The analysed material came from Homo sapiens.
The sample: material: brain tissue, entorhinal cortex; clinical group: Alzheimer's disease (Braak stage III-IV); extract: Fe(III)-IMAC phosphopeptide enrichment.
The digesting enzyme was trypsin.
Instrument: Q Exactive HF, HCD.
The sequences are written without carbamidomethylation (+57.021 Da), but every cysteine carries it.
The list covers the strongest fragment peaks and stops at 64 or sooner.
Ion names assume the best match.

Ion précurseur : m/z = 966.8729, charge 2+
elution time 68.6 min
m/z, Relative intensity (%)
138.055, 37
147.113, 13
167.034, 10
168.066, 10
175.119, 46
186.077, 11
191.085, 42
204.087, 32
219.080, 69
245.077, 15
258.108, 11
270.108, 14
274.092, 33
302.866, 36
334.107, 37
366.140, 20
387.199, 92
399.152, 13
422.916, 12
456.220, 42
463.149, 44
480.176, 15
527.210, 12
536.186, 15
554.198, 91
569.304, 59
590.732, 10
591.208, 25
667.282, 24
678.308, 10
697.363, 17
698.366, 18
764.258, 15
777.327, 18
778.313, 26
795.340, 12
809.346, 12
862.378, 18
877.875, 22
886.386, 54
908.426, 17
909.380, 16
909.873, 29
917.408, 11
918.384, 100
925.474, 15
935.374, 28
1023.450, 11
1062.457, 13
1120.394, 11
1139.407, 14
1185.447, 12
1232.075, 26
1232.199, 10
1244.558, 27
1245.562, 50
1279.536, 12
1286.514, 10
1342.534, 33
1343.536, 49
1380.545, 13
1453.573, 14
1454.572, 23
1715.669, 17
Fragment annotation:
m/z 175.119: y1
m/z 387.199: y3
m/z 554.198: y4
m/z 667.282: y5
m/z 795.340: y6
m/z 908.426: y7
m/z 1023.450: y8
m/z 1342.534: y11
m/z 219.080: b2
m/z 334.107: b3
m/z 463.149: b4
m/z 591.208: b5
m/z 456.220: y4-H3PO4
m/z 536.186: y4-H2O
m/z 569.304: y5-H3PO4
m/z 697.363: y6-H3PO4
m/z 777.327: y6-H2O
m/z 778.313: y6-NH3
m/z 925.474: y8-H3PO4
m/z 1244.558: y11-H3PO4
m/z 1453.573: y12-NH3
m/z 270.108: b3-CH4SO
m/z 399.152: b4-CH4SO
m/z 527.210: b5-CH4SO
m/z 1120.394: b10-H2O
m/z 191.085: a2
m/z 245.077: internal-DE
m/z 258.108: internal-EQ
m/z 1343.536: y11 isotope
m/z 1454.572: y12-NH3 isotope
Match: M(ox)ADEQGDM(ox)DLQIS(ph)PDR
Est. probability: 99%
Other candidates: none found
Modifications: oxidation on M1, oxidation on M8 and phosphorylation on S13 | Matched intensity: 55% | From protein: Ankyrin-2 (ANK2, Q01484) | Position in protein: 2115-2130 | Taxon: Homo sapiens | Observed mass: 1931.731 Da